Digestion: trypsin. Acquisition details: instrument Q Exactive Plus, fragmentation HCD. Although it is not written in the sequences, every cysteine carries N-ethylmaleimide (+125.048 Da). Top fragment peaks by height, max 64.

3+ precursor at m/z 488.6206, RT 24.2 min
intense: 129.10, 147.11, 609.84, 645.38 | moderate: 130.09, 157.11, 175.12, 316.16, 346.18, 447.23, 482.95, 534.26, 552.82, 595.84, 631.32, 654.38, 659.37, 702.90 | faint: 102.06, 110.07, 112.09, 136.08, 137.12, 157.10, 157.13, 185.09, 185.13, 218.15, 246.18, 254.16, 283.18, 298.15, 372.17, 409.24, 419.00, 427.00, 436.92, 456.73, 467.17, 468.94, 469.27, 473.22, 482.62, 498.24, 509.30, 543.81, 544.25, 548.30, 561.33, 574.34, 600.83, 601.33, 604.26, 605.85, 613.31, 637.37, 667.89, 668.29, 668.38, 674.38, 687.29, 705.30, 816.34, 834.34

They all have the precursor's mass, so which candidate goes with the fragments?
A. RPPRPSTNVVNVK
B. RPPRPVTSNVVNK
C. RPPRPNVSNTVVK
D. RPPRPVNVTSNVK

Candidate D. A count of matched b and y ions gives 8 for A, 6 for B, 8 for C and 11 for D.

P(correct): 0.99
Annotation: 609.84 = b11++, 645.38 = y12-H2O++, 147.11 = y1, 129.10 = y1-H2O, 130.09 = y1-NH3, 659.37 = b12++, 482.95 = precursor-NH3+++, 552.82 = b10++, 654.38 = y12++, 543.81 = b10-H2O++, 246.18 = y2, 482.62 = precursor-H2O+++, 601.33 = b11-NH3++, 254.16 = b2, 600.83 = b11-H2O++, 548.30 = y5, 409.24 = b7++, 112.09 = imm(R-NH3), 509.30 = b9++, 605.85 = y11++
Further peaks fit a co-eluting peptide: YAHTMTEPSTGNR/3 at m/z 488.89, with 175.12 = y1, 346.18 = y3, 372.17 = b3, 447.23 = y4, 473.22 = b4, 534.26 = y5, 604.26 = b5, 631.32 = y6, 705.30 = b6, 834.34 = b7